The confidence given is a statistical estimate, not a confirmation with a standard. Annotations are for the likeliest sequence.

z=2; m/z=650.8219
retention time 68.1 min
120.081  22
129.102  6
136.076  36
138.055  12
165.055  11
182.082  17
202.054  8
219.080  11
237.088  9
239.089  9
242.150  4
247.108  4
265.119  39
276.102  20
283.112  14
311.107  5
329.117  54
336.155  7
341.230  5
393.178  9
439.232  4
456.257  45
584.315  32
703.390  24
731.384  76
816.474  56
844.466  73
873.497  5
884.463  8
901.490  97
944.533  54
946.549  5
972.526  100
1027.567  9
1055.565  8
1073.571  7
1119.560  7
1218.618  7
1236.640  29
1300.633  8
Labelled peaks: {"immonium F": 120.08, "immonium Y": 136.08, "y1": 182.08, "internal-AM[Oxidation]": 219.08, "internal-LGA": 242.15, "y2-CH4SO": 265.12, "internal-GAM[Oxidation]": 276.10, "y2-H2O": 311.11, "y2": 329.12, "y3-CH4SO": 336.16, "b3": 341.23, "y4-CH4SO": 393.18, "b4-NH3": 439.23, "b4": 456.26, "b5": 584.32, "a6": 703.39, "b6": 731.38, "a7": 816.47, "b7": 844.47, "a8": 873.50, "b8-NH3": 884.46, "b8": 901.49, "a9": 944.53, "b9": 972.53, "b10-CH4SO": 1055.57, "b10": 1119.56, "precursor": 1300.63}
Best match: RIADQFLGAM[Oxidation]Y
Assignment confidence: 99%
Calculated monoisotopic mass: 1299.6282 Da; Explained intensity: 86%; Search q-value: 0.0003; Protein match: Lysine-specific histone demethylase 1A (KDM1A, O60341); Protein positions: 824-834; Observed mass: 1299.629 Da

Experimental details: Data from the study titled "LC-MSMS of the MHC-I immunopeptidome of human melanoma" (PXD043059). The sample analysed here came from Homo sapiens. Experimental condition: extract: MHC class I immunoprecipitated peptides. Keep in mind that nobody digested this sample with a protease before measuring it. The instrument in this experiment was orbitrap.